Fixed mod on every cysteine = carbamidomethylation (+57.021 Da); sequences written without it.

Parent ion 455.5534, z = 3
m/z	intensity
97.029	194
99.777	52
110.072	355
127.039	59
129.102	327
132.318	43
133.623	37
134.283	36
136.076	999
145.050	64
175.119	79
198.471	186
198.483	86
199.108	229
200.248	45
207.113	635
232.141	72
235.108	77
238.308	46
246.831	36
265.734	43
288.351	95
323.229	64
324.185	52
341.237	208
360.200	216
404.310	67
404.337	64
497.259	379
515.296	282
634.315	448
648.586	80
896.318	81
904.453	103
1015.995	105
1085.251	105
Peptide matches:
- YAPEGNVHHQGR 99%
Mods: none | Precursor mass error: +0.2 ppm | Intensity explained: 56% | Backbone bonds with an ion: 7 of 11 | Protein's organism: Schistosoma mansoni | Observed mass: 1363.638 Da | Residues the ladder does not order: Y1-A2, P3-E4, G5-V7
Explained peaks: 110.072: imm. H, 136.076: imm. Y, 175.119: y(1), 207.113: a(2), 232.141: y(2), 235.108: b(2), 360.200: y(3), 497.259: y(4), 634.315: y(5), 904.453: y(8)

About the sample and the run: The sample analysed here came from Schistosoma mansoni. Experimental condition: material: esophageal fragment; time: adult, 45 days after mouse infection. Enzyme: trypsin.